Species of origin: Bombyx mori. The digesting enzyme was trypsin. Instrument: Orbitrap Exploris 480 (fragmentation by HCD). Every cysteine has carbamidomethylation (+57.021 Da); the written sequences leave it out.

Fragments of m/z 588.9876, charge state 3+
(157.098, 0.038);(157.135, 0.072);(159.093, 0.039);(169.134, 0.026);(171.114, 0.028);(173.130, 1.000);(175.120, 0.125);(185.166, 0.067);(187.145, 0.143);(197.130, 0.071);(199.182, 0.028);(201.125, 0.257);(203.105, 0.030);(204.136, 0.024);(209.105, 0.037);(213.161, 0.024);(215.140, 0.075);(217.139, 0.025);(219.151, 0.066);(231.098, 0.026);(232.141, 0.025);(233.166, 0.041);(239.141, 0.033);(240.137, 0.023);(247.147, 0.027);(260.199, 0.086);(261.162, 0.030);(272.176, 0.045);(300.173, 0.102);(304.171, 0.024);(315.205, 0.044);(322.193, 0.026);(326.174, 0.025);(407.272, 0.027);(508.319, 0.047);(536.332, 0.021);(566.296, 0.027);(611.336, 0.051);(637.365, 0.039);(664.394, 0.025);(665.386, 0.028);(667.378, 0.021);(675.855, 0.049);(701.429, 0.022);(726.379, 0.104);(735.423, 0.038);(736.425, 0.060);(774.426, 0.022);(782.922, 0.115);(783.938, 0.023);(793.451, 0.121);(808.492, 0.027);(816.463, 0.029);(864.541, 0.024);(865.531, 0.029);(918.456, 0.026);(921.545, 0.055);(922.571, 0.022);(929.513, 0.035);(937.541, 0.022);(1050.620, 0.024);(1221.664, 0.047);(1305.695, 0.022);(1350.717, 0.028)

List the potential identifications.
TVLTEGNEKGVETFLK - confident, 99%

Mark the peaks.
int. GV at 157.10 | a2 at 173.13 | int. VL-28 at 185.17 | int. LT-28 at 187.15 | int. LT-18 at 197.13 | b2 at 201.13 | int. TE-28 at 203.11 | y3(2+) at 204.14 | int. VL at 213.16 | int. LT at 215.14 | int. TE at 231.10 | int. FL-28 at 233.17 | y2 at 260.20 | int. FL at 261.16 | y3 at 407.27 | y4 at 508.32 | y11(2+) at 611.34 | y5 at 637.37 | y12(2+) at 675.86 | y13(2+) at 726.38 | y6 at 736.43 | y14(2+) at 782.92 | y7 at 793.45 | y8 at 921.55 | y11 at 1221.66 | y12 at 1350.72

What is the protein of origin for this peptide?
Apolipophorins (A0A8R2AHC4), residues 2017 to 2032; number of other genes with the same peptide: 2.

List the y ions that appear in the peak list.
y2, y3, y4, y5, y6, y7, y8, y11, y12, y13 and y14.

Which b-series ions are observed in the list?
b2.

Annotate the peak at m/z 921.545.
Ion: y8. m/z: 921.545. Corresponds to the last 8 residues (KGVETFLK), charge 1+.